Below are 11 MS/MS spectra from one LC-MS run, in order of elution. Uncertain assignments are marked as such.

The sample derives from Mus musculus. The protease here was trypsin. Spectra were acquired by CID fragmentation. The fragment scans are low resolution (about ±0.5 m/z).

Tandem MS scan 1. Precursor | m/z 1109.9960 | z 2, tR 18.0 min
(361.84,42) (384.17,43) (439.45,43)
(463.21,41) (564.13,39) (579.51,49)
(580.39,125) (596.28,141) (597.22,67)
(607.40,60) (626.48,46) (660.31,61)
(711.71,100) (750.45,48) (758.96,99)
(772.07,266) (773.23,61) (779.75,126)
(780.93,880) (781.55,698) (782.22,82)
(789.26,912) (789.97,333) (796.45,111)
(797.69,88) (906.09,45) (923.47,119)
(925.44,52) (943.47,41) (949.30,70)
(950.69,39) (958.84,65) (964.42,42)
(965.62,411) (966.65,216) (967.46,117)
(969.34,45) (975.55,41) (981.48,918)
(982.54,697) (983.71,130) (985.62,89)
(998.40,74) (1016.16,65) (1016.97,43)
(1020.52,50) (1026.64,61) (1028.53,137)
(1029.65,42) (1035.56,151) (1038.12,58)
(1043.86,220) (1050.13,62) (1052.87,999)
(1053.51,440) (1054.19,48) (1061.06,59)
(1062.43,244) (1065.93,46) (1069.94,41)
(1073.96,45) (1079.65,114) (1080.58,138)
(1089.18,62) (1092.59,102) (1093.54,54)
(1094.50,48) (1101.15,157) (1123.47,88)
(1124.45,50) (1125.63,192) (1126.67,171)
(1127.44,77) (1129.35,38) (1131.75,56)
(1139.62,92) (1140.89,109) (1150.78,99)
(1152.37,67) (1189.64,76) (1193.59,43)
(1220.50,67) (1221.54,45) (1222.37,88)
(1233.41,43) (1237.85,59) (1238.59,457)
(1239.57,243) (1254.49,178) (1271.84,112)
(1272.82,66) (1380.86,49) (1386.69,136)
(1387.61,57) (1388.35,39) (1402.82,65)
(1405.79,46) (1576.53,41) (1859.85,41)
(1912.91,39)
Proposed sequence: DGNPGSDGPP(+15.99)GRDGQP(+15.99)GHKGER (0.20) or DGNP(+15.99)GSDGPPGRDGQP(+15.99)GHKGER (0.20)
Positional isomers that this scan does not fully resolve.
Fragment matches (top candidate):
384.17: b4
626.48: y5
711.71: y13 2+
789.26: y15 2+
796.45: y7
949.30: b11-H2O
964.42: y9-NH3
981.48: y9
982.54: y9 isotope
1052.87: y21 2+
1101.15: precursor-H2O 2+
1123.47: b12
1124.45: b12 isotope
1220.50: b13-H2O
1238.59: b13
1239.57: b13 isotope

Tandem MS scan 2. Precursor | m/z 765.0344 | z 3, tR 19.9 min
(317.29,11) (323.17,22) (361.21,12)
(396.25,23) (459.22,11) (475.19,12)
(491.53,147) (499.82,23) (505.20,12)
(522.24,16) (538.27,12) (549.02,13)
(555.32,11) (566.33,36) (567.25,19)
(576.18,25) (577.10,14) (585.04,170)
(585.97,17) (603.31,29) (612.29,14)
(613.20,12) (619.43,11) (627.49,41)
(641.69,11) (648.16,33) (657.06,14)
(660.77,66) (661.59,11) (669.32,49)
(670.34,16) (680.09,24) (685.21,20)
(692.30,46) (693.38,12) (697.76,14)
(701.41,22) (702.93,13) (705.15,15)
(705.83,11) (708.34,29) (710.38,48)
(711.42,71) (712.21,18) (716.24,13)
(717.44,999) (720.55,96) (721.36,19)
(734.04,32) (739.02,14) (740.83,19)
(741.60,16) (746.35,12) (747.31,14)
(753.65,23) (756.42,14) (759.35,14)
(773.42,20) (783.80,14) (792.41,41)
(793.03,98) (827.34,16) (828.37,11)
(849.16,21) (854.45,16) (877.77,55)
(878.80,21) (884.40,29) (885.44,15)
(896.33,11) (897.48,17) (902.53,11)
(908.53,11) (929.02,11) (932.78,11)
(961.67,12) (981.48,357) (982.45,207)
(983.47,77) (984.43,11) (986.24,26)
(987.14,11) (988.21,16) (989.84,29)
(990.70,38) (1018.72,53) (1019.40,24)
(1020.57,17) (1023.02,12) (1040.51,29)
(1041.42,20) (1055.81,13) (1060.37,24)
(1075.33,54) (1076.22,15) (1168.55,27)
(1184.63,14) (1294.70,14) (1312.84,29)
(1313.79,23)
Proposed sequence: no reliable match

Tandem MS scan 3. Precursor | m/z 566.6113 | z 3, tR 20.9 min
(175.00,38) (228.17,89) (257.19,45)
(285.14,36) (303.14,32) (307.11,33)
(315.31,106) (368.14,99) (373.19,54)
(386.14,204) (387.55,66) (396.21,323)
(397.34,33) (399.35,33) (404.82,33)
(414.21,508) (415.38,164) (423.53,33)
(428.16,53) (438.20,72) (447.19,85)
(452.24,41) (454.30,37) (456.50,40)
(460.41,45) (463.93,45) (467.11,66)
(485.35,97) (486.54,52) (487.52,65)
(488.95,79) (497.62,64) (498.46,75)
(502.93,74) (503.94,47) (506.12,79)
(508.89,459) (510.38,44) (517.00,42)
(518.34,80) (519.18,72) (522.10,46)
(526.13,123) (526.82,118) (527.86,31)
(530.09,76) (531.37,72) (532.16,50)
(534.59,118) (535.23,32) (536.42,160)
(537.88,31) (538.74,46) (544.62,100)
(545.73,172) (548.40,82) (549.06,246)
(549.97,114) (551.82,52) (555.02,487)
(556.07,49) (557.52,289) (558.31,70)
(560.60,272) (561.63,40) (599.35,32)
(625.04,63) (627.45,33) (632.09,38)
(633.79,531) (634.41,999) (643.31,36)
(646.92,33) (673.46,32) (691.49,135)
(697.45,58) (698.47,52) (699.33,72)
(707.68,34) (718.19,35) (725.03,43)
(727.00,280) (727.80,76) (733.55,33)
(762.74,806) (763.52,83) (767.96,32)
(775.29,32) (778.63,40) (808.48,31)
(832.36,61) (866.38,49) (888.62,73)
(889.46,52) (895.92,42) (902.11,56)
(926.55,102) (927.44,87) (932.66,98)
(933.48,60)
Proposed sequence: GDP(+15.99)GAP(+15.99)GPKGKQGESGAR (0.65)
Fragment matches:
228.17: y2-H2O
303.14: y3
386.14: a5
396.21: b5-H2O or b9-H2O 2+
414.21: b5
415.38: b5 isotope
560.60: precursor-H2O 3+
633.79: y13-H2O 2+
727.00: b16 2+
762.74: b17 2+
832.36: y8
866.38: b10

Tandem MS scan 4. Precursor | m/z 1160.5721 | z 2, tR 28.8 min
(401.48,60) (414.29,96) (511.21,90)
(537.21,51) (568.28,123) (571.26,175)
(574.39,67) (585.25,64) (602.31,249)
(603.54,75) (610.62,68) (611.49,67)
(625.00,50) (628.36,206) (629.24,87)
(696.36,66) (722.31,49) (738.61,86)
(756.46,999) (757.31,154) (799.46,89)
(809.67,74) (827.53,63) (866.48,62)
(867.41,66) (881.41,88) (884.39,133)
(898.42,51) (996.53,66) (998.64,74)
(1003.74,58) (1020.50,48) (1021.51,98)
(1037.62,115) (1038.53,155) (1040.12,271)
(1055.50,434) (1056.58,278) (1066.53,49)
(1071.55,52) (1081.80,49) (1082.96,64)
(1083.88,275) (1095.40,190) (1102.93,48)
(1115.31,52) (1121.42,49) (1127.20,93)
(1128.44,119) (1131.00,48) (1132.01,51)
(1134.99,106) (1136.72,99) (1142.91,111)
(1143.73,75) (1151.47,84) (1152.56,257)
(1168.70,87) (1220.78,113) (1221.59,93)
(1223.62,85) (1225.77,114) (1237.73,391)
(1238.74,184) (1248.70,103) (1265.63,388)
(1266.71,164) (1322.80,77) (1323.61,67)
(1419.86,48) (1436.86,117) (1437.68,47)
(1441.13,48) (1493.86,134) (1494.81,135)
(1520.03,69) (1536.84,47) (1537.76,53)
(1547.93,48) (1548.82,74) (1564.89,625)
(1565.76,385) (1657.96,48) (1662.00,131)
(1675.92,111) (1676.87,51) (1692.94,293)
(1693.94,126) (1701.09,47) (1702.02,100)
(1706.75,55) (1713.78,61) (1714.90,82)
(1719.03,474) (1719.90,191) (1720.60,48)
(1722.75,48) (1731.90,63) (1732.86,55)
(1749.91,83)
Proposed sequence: GPSGFRGPAGPNGIP(+15.99)GEKGPP(+15.99)GER (0.70)
Fragment matches:
571.26: y5
574.39: a6
585.25: b6-NH3
602.31: b6
628.36: y6
629.24: y6 isotope
756.46: y7 or b8
799.46: a9
827.53: b9
866.48: b10-H2O
884.39: b10
1037.62: y10-H2O
1038.53: y10-NH3
1040.12: y21 2+
1055.50: y10
1056.58: y10 isotope
1083.88: y22 2+
1095.40: b12
1152.56: b13
1168.70: y11
1225.77: y12
1237.73: a14
1248.70: b14-NH3
1265.63: b14
1266.71: b14 isotope
1322.80: y13-NH3
1323.61: y13-NH3 isotope
1419.86: y14-NH3
1436.86: y14
1437.68: y14 isotope
1493.86: y15
1494.81: y15 isotope
1536.84: a17
1564.89: y16
1565.76: y16 isotope
1662.00: y17
1675.92: b18-NH3
1676.87: b18-NH3 isotope
1692.94: b18
1693.94: b18 isotope
1719.03: y18
1719.90: y18 isotope
1731.90: b19-H2O
1749.91: b19

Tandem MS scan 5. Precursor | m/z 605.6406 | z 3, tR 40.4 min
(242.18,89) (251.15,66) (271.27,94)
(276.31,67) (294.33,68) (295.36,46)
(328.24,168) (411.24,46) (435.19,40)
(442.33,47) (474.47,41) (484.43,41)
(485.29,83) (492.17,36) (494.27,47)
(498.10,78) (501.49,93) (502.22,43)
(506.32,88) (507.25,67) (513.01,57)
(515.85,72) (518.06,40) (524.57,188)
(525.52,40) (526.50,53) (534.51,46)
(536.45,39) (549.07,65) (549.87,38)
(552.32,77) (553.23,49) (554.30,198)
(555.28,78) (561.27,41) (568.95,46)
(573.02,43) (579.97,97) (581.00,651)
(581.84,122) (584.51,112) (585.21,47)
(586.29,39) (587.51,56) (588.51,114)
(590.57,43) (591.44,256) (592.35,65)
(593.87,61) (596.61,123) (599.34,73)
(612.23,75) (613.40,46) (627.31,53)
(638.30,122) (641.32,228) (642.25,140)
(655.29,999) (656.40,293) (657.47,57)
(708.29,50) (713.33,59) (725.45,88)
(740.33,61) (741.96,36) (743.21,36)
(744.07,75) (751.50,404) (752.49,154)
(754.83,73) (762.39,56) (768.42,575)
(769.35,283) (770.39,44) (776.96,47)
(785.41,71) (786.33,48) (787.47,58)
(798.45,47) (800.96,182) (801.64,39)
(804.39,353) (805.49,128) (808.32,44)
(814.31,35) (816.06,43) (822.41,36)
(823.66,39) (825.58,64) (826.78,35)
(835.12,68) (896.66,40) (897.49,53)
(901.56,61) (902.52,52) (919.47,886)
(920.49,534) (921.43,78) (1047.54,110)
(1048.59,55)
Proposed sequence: (+43.01)-QRPTEIKDYSPYFK (0.85)
Explained intensity: 52% | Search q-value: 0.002 | Residues the ladder does not order: R2-E5, P11-K14
Fragment matches:
328.24: b2 or b5 2+
506.32: b8 2+
524.57: y8 2+
554.30: y4
555.28: y4 isotope
581.00: y9 2+
638.30: b5-NH3
641.32: y5
655.29: b5
656.40: b5 isotope
768.42: b6
769.35: b6 isotope
804.39: y6
805.49: y6 isotope
822.41: y13 2+
919.47: y7
920.49: y7 isotope
1047.54: y8
1048.59: y8 isotope

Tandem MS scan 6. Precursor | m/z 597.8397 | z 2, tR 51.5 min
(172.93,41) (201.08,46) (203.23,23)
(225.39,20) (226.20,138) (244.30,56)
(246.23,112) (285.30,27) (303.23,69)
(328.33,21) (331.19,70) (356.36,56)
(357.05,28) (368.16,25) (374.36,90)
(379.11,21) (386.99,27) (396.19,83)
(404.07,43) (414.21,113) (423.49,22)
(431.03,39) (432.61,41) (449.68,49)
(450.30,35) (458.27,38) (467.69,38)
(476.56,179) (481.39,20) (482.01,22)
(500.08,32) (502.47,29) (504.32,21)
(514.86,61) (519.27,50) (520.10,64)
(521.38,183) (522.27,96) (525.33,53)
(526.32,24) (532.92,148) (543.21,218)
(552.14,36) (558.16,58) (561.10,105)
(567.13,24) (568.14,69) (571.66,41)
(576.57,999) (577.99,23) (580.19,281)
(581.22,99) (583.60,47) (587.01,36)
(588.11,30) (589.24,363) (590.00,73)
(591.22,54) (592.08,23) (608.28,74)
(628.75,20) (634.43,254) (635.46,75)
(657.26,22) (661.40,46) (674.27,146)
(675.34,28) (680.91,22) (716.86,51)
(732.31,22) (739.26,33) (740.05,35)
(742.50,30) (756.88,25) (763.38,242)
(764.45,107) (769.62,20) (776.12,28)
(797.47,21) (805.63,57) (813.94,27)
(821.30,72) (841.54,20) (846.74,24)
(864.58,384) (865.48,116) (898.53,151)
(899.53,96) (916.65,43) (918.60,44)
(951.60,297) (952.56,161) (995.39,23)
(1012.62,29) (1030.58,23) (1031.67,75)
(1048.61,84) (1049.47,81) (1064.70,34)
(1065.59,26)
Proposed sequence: (+43.01)-SLSTELFKVK (0.90)
Explained intensity: 47% | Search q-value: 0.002 | Source protein: Myosin-4 (Myh4, Q5SX39) | Residues the ladder does not order: none
Fragment matches:
226.20: b2-H2O
244.30: b2
246.23: y2
303.23: a3
331.19: b3
374.36: y3
414.21: b4-H2O
476.56: y8 2+
504.32: y4-NH3
521.38: y4
532.92: y9 2+
543.21: b5-H2O
589.24: precursor-H2O 2+
634.43: y5
635.46: y5 isotope
674.27: b6
675.34: b6 isotope
763.38: y6
764.45: y6 isotope
864.58: y7
865.48: y7 isotope
951.60: y8
952.56: y8 isotope
1030.58: b9-H2O
1031.67: b9-NH3
1048.61: b9
1064.70: y9
1065.59: y9 isotope

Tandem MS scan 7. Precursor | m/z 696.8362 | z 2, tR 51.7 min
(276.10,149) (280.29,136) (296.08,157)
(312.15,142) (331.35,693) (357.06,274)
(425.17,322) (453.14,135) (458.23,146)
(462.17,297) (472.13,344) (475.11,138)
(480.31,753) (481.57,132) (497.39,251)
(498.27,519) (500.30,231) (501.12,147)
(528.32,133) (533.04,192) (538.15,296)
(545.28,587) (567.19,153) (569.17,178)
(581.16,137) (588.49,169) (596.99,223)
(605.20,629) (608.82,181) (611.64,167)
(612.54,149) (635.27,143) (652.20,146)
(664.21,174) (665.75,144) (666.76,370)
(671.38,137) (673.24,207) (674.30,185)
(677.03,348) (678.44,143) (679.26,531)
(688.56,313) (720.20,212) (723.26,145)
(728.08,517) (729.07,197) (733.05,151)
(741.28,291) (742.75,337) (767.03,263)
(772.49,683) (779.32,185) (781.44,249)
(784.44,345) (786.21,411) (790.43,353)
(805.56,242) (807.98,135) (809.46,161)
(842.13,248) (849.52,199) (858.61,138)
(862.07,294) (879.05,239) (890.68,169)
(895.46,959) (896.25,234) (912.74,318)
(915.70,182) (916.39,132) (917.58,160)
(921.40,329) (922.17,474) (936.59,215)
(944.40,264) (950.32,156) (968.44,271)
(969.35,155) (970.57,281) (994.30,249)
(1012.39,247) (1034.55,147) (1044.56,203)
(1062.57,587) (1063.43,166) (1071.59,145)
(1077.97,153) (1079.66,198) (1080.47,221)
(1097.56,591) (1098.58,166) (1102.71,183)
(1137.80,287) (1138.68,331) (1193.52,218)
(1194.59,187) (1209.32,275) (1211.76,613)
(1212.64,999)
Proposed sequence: SIPTVNENLENY (0.99)
Explained intensity: 17% | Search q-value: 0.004 | Source protein: Lumican (Lum, P51885) | Peptide ends: one end was not made by the enzyme | Residues the ladder does not order: S1-V5, N11-Y12
Fragment matches:
296.08: y2
425.17: y3
480.31: b5-H2O
498.27: b5
538.15: y4
635.27: y5-NH3
652.20: y5
781.44: y6
895.46: y7
968.44: b9
969.35: b9 isotope
1097.56: b10
1098.58: b10 isotope

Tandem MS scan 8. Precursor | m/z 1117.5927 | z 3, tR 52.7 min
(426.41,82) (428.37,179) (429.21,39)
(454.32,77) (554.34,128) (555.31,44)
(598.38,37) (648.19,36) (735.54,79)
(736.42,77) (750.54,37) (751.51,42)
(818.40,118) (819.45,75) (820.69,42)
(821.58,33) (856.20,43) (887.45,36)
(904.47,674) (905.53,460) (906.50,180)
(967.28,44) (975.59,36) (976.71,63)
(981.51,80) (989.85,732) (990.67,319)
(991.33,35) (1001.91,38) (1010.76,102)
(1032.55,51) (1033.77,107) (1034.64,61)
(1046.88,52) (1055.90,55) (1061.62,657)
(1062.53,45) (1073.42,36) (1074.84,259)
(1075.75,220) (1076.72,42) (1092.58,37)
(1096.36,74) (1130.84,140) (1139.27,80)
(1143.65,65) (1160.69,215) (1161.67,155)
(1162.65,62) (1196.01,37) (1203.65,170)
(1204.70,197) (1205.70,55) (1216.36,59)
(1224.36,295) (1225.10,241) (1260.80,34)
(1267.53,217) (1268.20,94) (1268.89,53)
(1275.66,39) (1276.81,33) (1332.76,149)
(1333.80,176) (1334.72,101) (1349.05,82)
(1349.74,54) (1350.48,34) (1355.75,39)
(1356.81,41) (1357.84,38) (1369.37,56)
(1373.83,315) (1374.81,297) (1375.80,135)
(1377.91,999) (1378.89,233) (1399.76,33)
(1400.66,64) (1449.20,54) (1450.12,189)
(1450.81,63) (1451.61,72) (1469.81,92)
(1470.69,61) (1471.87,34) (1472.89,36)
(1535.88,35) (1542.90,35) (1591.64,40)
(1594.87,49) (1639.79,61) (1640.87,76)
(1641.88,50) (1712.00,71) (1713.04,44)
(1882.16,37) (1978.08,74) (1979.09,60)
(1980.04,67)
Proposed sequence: not identified

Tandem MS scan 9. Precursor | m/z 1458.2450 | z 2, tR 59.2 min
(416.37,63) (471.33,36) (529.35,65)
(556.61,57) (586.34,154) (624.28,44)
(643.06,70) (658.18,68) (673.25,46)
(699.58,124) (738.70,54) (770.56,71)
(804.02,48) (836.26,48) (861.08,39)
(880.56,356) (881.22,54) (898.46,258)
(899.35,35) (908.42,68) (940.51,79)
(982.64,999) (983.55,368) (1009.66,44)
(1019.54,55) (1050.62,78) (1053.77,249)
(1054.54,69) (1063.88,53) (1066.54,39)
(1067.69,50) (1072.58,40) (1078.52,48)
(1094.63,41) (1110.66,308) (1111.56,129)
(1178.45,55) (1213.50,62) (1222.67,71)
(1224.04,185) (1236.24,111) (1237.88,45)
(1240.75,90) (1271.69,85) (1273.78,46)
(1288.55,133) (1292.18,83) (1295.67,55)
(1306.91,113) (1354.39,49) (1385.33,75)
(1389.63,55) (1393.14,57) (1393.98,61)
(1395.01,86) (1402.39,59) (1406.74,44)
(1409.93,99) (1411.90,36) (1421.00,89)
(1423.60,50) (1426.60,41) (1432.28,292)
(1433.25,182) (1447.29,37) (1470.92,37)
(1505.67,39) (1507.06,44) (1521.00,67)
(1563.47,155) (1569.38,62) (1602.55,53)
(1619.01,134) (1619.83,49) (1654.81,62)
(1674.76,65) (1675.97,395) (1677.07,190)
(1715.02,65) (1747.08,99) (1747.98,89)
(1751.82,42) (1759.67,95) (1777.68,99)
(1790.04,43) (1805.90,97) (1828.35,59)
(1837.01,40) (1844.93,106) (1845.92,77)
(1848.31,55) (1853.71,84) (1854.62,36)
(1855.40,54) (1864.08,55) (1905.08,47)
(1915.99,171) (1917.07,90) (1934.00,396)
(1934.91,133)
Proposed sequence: GPSGEP(+15.99)GTAGAP(+15.99)GTAGPQGLLGAP(+15.99)GILGLPGSR (0.50) or PGSGEP(+15.99)GTAGAP(+15.99)GTAGPQGLLGAP(+15.99)GILGLPGSR (0.05) or GP(+15.99)SGEPGTAGAP(+15.99)GTAGPQGLLGAP(+15.99)GILGLPGSR (0.05)
Fragment matches (top candidate):
416.37: y4
529.35: y5
586.34: y6
699.58: y7
880.56: b11-H2O
898.46: b11
899.35: b11 isotope
982.64: y10
983.55: y10 isotope
1009.66: y22 2+
1050.62: b13-H2O
1053.77: y11
1110.66: y12
1111.56: y12 isotope
1222.67: b15-H2O
1240.75: b15
1393.98: y15
1421.00: y32-H2O 2+
1505.67: b18-NH3
1619.01: y17
1619.83: y17 isotope
1674.76: b20-H2O
1675.97: y18
1677.07: y18 isotope
1747.08: y19
1747.98: y19 isotope
1805.90: b21
1844.93: b22-H2O
1905.08: y21
1915.99: b23-H2O
1917.07: b23-H2O isotope
1934.00: b23
1934.91: b23 isotope

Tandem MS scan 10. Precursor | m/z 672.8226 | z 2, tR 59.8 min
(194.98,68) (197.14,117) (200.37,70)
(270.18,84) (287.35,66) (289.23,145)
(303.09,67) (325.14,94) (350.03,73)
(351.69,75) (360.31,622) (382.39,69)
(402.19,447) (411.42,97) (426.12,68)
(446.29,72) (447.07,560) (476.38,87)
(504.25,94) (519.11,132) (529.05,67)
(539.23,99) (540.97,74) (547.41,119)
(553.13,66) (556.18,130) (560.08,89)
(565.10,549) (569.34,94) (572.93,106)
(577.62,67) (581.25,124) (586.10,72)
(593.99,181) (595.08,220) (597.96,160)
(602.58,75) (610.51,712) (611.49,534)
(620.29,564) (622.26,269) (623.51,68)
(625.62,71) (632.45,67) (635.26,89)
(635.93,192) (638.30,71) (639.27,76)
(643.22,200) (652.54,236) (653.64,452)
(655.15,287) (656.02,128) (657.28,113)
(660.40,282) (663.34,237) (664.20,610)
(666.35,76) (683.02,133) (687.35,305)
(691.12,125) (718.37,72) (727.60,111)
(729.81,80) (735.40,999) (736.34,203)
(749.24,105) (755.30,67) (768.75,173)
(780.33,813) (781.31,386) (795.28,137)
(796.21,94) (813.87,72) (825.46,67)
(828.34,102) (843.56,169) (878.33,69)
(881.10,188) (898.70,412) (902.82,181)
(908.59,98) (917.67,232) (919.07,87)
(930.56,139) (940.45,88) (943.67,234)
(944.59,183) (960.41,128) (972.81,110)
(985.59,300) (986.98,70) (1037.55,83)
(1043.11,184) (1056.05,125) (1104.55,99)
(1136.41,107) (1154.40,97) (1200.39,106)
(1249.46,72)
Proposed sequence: (+43.01)-MNLYGIYSGQR (0.90)
Explained intensity: 41% | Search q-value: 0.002 | Residues the ladder does not order: M1-N2, Q10-R11
Fragment matches:
289.23: b2
303.09: y2
360.31: y3
402.19: b3
447.07: y4
529.05: y9 2+
547.41: b4-H2O
565.10: b4
610.51: y5
622.26: b5
664.20: precursor-H2O 2+
718.37: b6-NH3
735.40: b6
736.34: b6 isotope
780.33: y7
781.31: y7 isotope
898.70: b7
943.67: y8
985.59: b8

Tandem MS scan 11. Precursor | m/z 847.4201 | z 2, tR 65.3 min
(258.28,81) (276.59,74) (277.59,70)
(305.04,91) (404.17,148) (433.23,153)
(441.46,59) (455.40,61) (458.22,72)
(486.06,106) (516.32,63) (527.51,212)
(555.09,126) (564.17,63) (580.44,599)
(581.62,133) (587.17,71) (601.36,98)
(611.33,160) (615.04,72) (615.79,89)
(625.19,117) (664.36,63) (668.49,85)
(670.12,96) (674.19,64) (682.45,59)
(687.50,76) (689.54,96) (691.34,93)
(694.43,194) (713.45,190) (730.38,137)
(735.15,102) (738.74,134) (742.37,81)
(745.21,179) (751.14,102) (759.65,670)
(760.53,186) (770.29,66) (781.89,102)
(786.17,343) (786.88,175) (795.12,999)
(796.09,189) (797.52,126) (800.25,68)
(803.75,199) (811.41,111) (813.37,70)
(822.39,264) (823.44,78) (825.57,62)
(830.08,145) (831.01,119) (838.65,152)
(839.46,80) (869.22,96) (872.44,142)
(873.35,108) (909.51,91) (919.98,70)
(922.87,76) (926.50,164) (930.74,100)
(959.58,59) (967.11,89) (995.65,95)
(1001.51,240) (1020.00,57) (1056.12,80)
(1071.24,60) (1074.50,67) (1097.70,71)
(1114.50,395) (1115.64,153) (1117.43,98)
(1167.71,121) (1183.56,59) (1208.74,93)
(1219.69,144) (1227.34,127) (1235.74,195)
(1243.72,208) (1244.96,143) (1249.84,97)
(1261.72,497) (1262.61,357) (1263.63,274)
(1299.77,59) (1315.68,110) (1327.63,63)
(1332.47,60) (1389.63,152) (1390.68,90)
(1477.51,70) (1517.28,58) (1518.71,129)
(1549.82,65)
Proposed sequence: GDELADSALEIFKQAS (0.99)
Explained intensity: 41% | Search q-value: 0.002 | Source protein: Transforming growth factor-beta-induced protein ig-h3 (Tgfbi, P82198) | Peptide ends: one end was not made by the enzyme | Residues the ladder does not order: G1-A5, S7-L9
Fragment matches:
305.04: y3
433.23: y4
458.22: a5
486.06: b5
580.44: y5
581.62: y5 isotope
601.36: b6
759.65: b14 2+
795.12: b15 2+
822.39: y7
823.44: y7 isotope
838.65: precursor-H2O 2+
872.44: b9
1001.51: b10
1114.50: b11
1115.64: b11 isotope
1208.74: y11
1243.72: b12-H2O
1261.72: b12
1262.61: b12 isotope
1389.63: b13
1390.68: b13 isotope